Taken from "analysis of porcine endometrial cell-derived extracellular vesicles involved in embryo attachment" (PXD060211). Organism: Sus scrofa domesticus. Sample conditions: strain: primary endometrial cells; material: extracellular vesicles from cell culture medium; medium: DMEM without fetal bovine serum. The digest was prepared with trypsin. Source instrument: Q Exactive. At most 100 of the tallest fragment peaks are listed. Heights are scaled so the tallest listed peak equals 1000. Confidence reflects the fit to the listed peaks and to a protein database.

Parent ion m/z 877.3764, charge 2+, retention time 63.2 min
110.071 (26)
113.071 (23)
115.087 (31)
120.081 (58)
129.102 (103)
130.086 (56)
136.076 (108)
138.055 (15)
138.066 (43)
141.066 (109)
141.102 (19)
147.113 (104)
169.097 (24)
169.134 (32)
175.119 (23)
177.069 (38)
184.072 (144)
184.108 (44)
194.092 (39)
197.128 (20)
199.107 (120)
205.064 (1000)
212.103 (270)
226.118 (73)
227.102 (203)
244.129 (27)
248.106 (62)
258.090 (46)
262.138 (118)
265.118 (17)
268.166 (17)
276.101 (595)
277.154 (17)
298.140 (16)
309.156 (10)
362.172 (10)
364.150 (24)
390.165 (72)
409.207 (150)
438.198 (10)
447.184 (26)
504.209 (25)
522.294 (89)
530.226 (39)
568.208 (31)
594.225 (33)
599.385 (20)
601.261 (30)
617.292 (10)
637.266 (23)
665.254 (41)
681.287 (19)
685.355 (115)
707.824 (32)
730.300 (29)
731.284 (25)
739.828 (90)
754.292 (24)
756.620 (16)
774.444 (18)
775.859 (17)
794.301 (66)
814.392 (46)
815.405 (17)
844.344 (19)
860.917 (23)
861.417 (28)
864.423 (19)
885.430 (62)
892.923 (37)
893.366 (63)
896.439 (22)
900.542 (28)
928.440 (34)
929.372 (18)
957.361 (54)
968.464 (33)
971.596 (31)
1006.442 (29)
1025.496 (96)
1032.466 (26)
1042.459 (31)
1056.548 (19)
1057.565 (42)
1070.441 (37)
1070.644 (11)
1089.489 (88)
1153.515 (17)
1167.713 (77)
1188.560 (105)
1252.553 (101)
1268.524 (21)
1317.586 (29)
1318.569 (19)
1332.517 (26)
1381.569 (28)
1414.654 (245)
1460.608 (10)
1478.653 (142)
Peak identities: 120.08 -> imm(F); 129.10 -> y1-H2O; 130.09 -> y1-NH3; 136.08 -> imm(Y); 141.07 -> b2-CH4SO; 141.10 -> internal-AP-CO; 147.11 -> y1; 169.10 -> internal-AP; 177.07 -> a2; 199.11 -> internal-PE-CO; 205.06 -> b2; 212.10 -> b3-CH4SO; 226.12 -> internal-GAP; 227.10 -> internal-PE; 244.13 -> y2-H2O; 248.11 -> a3; 258.09 -> b3-H2O; 262.14 -> y2; 276.10 -> b3; 277.15 -> internal-YL; 298.14 -> internal-APE; 309.16 -> b4-CH4SO; 364.15 -> internal-AEY; 390.17 -> internal-PEY; 409.21 -> y3; 438.20 -> b5-CH4SO; 447.18 -> internal-PEYG; 522.29 -> y4; 594.23 -> internal-PEYGM(ox); 601.26 -> b6-CH4SO; 637.27 -> a6; 665.25 -> b6; 685.36 -> y5; 707.82 -> y12-CH4SO++; 739.83 -> y12++; 814.39 -> y6; 885.43 -> y7; 968.46 -> y8-CH4SO; 1025.50 -> y9-CH4SO; 1032.47 -> y8; 1089.49 -> y9; 1188.56 -> y10-CH4SO; 1252.55 -> y10; 1414.65 -> y12-CH4SO; 1478.65 -> y12
Peptide: M(ox)GAPEYGM(ox)AEYLFDK, probability 99%
PTMs: oxidation on M1 and oxidation on M8
Theoretical neutral mass: 1752.7375 Da
Explained intensity: 75%
Neutral mass: 1752.738 Da
Order taken from the database: M1-G2, P4-E5